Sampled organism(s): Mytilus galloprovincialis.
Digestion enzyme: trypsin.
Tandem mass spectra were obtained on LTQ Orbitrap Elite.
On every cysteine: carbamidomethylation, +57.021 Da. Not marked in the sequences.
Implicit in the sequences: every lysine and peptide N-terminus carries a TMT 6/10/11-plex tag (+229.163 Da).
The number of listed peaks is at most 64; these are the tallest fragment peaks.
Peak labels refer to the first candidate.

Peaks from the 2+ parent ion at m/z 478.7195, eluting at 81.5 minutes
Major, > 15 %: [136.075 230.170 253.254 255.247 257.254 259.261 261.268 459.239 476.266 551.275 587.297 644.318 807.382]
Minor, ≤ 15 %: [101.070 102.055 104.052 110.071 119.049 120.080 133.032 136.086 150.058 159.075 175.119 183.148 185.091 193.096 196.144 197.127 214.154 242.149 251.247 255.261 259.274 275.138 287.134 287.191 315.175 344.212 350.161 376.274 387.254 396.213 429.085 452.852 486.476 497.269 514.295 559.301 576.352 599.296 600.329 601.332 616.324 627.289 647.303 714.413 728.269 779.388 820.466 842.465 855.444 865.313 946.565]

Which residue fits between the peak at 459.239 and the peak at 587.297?
The peaks are 128.058 apart, matching glutamine (Q) with residue mass 128.059.

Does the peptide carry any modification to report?
No, none.

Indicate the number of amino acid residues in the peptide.
It has 7 residues.

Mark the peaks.
101.070 is imm. Q, 104.052 is imm. M, 136.075 is imm. Y, 150.058 is y1, 230.170 is whole tag, 287.191 is b1, 344.212 is b2, 459.239 is b3, 559.301 is a4, 587.297 is b4, 616.324 is a5, 627.289 is b5-NH3, 644.318 is b5, 779.388 is a6, 807.382 is b6

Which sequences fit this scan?
GGDQGYM [very likely]

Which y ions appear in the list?
y1.

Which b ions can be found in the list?
b1, b2, b3, b4, b5 and b6.

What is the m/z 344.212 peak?
m/z 344.212 is labelled b2, which refers to the first 2 residues (GG), charge 1+.

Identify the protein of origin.
T-complex protein 1 subunit epsilon (MGAL_10B076912, A0A8B6BGH3), residues 535 to 541.